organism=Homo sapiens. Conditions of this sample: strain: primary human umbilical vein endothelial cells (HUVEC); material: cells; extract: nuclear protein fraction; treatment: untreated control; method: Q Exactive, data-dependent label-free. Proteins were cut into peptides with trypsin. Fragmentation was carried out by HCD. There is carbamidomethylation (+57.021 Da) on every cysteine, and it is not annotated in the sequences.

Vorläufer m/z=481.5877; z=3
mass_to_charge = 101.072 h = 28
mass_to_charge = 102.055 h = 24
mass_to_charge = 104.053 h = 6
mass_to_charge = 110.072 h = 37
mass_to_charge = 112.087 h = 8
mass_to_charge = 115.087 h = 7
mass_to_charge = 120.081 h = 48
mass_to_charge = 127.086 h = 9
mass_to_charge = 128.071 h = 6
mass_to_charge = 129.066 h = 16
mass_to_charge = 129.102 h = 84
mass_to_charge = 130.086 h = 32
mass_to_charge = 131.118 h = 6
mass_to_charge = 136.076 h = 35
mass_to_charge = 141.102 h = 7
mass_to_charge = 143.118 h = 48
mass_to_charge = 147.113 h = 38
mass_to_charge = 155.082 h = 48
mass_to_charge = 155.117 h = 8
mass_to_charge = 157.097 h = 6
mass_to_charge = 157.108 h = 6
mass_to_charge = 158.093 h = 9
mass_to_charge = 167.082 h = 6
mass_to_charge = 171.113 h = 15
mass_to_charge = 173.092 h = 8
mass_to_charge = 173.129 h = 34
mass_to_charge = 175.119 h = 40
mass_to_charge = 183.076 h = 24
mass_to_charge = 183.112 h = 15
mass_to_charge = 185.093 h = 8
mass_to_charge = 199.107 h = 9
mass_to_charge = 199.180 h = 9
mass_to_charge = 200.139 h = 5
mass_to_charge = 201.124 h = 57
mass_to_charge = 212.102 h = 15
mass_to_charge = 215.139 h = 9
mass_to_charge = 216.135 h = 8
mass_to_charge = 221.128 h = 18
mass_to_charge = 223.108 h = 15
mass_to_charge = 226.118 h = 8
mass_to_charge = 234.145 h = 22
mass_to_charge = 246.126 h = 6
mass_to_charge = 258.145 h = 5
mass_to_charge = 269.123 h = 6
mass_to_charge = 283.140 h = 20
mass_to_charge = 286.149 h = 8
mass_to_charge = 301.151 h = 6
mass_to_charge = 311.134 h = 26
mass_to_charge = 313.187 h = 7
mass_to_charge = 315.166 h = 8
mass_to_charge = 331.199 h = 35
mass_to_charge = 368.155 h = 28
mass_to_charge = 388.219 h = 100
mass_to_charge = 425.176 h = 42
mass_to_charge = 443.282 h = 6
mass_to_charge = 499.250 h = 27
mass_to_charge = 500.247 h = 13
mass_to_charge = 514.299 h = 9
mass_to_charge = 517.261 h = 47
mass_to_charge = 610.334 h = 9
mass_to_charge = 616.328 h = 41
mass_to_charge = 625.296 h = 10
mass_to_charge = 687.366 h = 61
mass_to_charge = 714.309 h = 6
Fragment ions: 147.113 (y1 +K), 234.145 (y2 +S), 331.199 (y3 +P), 388.219 (y4 +G), 517.261 (y5 +E), 616.328 (y6 +V), 687.366 (y7 +A), 129.102 (y1-H2O), 130.086 (y1-NH3), 216.135 (y2-H2O), 313.187 (y3-H2O), 157.097 (y3-H2O++), 499.250 (y5-H2O), 183.076 (b2-H2O), 311.134 (b4-H2O), 368.155 (b5-H2O), 425.176 (b6-H2O), 625.296 (b8-H2O), 102.055 (a1), 173.092 (a2), 101.072 (internal AG-CO), 127.086 (internal GP-CO), 129.066 (internal AG), 143.118 (internal GL-CO), 155.082 (internal GP), 167.082 (internal PS-H2O), 171.113 (internal GL), 173.129 (internal LS-CO), 183.112 (internal LS-H2O), 185.093 (internal PS), 201.124 (internal LS), 258.145 (internal GLS), 315.166 (internal GGLS)
Interpretation: EAGAGGLSIAVEGPSK
How sure: probable, 90%
Mods: none | Molecular formula: C61H103N17O23 | Matched intensity: 71% | Precursor neutral mass: 1441.741 Da | Order taken from the database: E1-I9